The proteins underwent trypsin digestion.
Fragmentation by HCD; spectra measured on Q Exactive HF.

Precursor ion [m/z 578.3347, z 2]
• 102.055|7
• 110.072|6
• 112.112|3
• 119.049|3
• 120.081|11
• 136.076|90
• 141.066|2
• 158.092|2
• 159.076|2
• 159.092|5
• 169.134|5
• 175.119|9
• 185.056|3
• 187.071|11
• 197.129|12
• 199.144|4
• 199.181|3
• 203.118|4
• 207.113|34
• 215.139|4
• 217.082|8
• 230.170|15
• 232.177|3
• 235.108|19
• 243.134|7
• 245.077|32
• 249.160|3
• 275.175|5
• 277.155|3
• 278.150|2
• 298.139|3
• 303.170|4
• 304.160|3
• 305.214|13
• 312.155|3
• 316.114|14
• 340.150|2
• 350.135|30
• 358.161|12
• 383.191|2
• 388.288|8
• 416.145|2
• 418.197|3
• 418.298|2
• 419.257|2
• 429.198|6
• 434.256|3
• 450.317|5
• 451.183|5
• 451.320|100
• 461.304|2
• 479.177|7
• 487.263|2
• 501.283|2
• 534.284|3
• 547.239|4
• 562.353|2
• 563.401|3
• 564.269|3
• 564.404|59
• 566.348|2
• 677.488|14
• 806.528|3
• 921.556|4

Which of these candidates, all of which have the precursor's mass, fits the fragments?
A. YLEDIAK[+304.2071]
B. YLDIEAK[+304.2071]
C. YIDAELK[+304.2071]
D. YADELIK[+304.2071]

D. A count of matched b and y ions gives 2 for A, 2 for B, 3 for C and 8 for D.

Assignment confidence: probable, 95%
Assignments:
451.320: y1+
136.076: imm. Y
564.404: y2+
207.113: a2+
245.077: int DE
350.135: b3+
235.108: b2+
677.488: y3+
316.114: int ADE
305.214: intact tag
358.161: int DEL
187.071: int AD
217.082: int DE-CO
479.177: b4+
243.134: int EL
102.055: imm. E
429.198: int ADEL
451.183: a4+
921.556: y5+
215.139: int EL-CO
806.528: y4+
159.076: int AD-CO
340.150: int DEL-H2O